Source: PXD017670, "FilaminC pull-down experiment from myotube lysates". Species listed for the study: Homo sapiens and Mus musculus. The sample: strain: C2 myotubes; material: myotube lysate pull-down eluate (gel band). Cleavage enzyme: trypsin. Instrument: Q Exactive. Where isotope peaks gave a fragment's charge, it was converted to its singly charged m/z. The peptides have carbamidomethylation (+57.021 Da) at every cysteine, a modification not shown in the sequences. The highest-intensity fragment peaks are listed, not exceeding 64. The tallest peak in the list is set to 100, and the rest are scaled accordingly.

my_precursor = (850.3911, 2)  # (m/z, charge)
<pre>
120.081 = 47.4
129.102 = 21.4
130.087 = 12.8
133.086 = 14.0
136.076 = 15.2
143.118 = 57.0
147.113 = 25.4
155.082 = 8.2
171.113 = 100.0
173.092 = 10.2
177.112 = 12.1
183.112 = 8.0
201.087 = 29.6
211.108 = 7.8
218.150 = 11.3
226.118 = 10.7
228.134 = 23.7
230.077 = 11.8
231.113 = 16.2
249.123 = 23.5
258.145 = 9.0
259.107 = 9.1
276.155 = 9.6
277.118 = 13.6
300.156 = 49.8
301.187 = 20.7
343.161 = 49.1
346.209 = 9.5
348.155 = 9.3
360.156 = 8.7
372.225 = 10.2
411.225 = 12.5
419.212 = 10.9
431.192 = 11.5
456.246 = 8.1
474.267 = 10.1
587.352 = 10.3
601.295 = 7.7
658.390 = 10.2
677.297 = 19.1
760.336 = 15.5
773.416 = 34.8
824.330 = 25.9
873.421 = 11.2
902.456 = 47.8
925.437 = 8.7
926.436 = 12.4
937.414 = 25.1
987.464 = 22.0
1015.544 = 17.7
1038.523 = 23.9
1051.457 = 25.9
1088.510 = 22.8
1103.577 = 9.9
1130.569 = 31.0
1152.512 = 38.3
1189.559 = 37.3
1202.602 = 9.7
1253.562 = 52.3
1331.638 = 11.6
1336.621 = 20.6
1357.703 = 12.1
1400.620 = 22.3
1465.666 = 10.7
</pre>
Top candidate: VAEFTTNLM[Oxidation]EEE[Methyl]EK - 85%
Formula: C72H114N16O29S; Calculated mass: 1698.7658 Da; Explained intensity: 63%; Bond coverage: 11 of 13; Taxon: Mus musculus; Residues whose order the peaks leave open: V1-A2
Assigned peaks:
- immonium F, 120.081
- y_1-H2O, 129.102
- y_1-NH3, 130.087
- a_2, 143.118
- y_1, 147.113
- b_2, 171.113
- AE-CO internal, 173.092
- AE internal, 201.087
- NL internal, 228.134
- FT-H2O internal, 231.113
- FT internal, 249.123
- y_2-H2O, 258.145
- EF-H2O internal, 259.107
- y_2, 276.155
- EF internal, 277.118
- b_3, 300.156
- AEF internal, 348.155
- y_3, 419.212
- y_5, 677.297
- y_6-CH4SO, 760.336
- y_6, 824.330
- y_7-CH4SO, 873.421
- y_7, 937.414
- y_8-CH4SO, 987.464
- y_8, 1051.457
- y_9-CH4SO, 1088.510
- b_10, 1152.512
- y_10-CH4SO, 1189.559
- y_10, 1253.562
- y_11-CH4SO, 1336.621
- y_11, 1400.620
- y_12-CH4SO, 1465.666